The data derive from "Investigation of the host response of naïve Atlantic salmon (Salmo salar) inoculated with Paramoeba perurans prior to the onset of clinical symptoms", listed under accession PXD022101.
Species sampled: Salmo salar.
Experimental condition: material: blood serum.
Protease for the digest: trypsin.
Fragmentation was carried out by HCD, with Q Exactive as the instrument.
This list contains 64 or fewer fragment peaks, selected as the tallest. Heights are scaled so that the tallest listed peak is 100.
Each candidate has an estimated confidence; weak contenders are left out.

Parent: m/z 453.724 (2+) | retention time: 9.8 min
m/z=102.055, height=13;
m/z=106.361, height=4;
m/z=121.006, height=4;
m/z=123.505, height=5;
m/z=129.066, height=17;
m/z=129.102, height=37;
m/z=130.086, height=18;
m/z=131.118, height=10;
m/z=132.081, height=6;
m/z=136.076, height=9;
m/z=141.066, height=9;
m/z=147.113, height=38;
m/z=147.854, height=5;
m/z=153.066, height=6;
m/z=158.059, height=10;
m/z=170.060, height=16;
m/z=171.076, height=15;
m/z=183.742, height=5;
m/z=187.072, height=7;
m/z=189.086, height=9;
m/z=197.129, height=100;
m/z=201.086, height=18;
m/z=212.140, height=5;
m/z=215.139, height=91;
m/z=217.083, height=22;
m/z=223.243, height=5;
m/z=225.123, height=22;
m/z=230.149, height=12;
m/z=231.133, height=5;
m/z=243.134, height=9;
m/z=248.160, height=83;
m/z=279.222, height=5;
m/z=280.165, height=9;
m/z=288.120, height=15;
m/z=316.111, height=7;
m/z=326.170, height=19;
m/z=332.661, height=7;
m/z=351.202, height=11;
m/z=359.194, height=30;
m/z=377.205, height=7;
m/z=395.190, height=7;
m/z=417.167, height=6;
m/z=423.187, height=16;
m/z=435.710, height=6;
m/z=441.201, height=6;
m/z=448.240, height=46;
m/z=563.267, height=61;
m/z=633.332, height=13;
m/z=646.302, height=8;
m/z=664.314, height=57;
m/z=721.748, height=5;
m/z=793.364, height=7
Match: ELTDAETK
Confidence: almost certain
Bonds covered: 6 of 7
Explained peaks: a1 (102.055), y1-H2O (129.102), y1-NH3 (130.086), y1 (147.113), int DA (187.072), int TD-CO (189.086), int AE (201.086), a2 (215.139), int TD (217.083), b2-H2O (225.123), y2-H2O (230.149), y2-NH3 (231.133), b2 (243.134), y2 (248.160), int TDA (288.120), int DAE (316.111), b3-H2O (326.170), y6^2 (332.661), y3-H2O (359.194), y3 (377.205), b4-H2O (441.201), y4 (448.240), y5 (563.267), y6-H2O (646.302), y6 (664.314)